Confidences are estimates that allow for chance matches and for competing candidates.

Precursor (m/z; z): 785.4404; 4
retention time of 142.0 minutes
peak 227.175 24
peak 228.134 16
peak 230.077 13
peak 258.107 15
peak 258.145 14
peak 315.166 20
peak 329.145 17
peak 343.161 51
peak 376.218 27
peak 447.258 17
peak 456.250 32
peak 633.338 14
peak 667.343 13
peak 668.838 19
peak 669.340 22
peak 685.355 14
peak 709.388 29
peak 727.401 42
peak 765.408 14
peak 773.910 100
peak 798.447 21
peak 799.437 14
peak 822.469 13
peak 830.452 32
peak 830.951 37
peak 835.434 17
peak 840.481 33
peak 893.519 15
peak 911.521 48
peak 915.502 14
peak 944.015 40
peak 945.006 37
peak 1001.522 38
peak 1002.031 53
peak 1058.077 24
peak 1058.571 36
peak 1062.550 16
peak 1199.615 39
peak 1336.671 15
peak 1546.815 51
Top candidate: LLQEATAIAILDGGIIPIHHQVTTWATQK
Conf.: 0.99
Elemental formula: C143H232N38O41 | Cleavages seen: 17 of 28 | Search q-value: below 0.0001
Fragment matches: b2+ = 227.175 | internal-QV = 228.134 | internal-DGG = 230.077 | internal-QE = 258.107 | y2-NH3+ = 258.145 | internal-QEA = 329.145 | internal-LDGG = 343.161 | y3+ = 376.218 | y4+ = 447.258 | y5+ = 633.338 | y11++ = 668.838 | y11++ 13C = 669.340 | b7-H2O+ = 709.388 | b7+ = 727.401 | y13-NH3++ = 765.408 | y13++ = 773.910 | b8-H2O+ = 822.469 | y14++ = 830.452 | y14++ 13C = 830.951 | y7+ = 835.434 | b8+ = 840.481 | b9-H2O+ = 893.519 | b9+ = 911.521 | y16++ = 915.502 | y17++ = 944.015 | y18++ = 1001.522 | y18++ 13C = 1002.031 | y19++ = 1058.077 | y19++ 13C = 1058.571 | y9+ = 1062.550 | y10+ = 1199.615 | y11+ = 1336.671 | y13+ = 1546.815

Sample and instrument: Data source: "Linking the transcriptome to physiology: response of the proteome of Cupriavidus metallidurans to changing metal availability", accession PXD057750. Sample organism: Cupriavidus metallidurans CH34. Sample conditions: medium: Tris-buffered mineral salt medium with sodium gluconate. Digestion of the proteins employed trypsin. The instrument in this experiment was Orbitrap Exploris 480; ions were fragmented by HCD.